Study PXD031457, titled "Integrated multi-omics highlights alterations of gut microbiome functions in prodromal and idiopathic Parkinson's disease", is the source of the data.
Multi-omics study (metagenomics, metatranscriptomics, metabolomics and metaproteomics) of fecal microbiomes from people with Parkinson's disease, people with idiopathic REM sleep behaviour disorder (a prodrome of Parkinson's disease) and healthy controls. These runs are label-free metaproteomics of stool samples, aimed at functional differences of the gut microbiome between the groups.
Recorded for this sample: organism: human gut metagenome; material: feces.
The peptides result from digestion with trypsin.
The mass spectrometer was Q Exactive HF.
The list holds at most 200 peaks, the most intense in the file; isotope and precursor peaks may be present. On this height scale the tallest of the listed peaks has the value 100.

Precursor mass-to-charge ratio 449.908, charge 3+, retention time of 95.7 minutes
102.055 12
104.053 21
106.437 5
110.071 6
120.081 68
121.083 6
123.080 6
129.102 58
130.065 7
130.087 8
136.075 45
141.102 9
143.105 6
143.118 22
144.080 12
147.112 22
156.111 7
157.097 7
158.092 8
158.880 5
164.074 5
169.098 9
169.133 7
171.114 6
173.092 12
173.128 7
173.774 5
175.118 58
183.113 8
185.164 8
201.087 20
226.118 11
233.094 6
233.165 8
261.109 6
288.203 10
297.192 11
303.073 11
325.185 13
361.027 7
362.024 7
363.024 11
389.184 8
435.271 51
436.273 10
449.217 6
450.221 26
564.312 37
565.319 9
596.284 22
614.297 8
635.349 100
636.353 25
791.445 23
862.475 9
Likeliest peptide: VGMTPAGVAEFIR - 99%
Explained intensity: 71%
Measured neutral mass: 1346.702 Da
What each peak is: y1 (175.118) | y2 (288.203) | y3 (435.271) | y4 (564.312) | y5 (635.349) | y7 (791.445) | y8 (862.475) | b2 (157.097) | b4 (389.184) | b7 (614.297) | y1-NH3 (158.092) | b7-H2O (596.284) | a2 (129.102) | internal-PA-CO (141.102) | internal-VA-CO (143.118) | internal-PA (169.098) | internal-VA (171.114) | internal-AE-CO (173.092) | internal-AE (201.087) | internal-PAG (226.118) | internal-MT (233.094) | internal-PAGV (325.185) | immonium E (102.055) | immonium M (104.053) | immonium F (120.081) | immonium F M+1 (121.083) | y3 M+1 (436.273) | y4 M+1 (565.319) | y5 M+1 (636.353)